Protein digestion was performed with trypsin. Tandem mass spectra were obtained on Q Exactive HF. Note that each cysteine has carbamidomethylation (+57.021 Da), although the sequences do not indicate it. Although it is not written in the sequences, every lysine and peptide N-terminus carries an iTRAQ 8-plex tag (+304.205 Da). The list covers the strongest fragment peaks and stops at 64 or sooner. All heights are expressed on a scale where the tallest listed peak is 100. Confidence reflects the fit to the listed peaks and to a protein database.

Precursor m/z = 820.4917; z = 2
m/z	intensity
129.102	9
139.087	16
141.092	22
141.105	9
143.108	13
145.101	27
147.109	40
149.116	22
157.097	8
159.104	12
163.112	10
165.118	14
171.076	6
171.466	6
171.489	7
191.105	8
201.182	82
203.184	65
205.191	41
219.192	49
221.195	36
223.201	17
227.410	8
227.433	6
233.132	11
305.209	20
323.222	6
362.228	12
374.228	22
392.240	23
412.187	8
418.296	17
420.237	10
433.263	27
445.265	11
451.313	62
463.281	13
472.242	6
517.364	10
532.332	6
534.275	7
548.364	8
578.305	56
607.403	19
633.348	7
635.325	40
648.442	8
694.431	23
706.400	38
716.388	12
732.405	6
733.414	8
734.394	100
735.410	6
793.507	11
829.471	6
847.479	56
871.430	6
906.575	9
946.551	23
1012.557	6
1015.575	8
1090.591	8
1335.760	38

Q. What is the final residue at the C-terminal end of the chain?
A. That is lysine (K).

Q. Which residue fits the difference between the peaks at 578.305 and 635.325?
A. Observed 57.020, residue mass 57.021, matched to glycine (G).

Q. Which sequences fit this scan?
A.
1. SADGVIVSGVK: near certain

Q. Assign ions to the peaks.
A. 305.209 [whole tag], 392.240 [b1], 445.265 [b2-H2O], 451.313 [y1], 463.281 [b2], 578.305 [b3], 607.403 [y3], 635.325 [b4], 694.431 [y4], 706.400 [a5], 716.388 [b5-H2O], 734.394 [b5], 793.507 [y5], 829.471 [b6-H2O], 847.479 [b6], 906.575 [y6], 946.551 [b7], 1015.575 [b8-H2O], 1090.591 [b9]

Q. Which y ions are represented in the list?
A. y1, y3, y4, y5 and y6.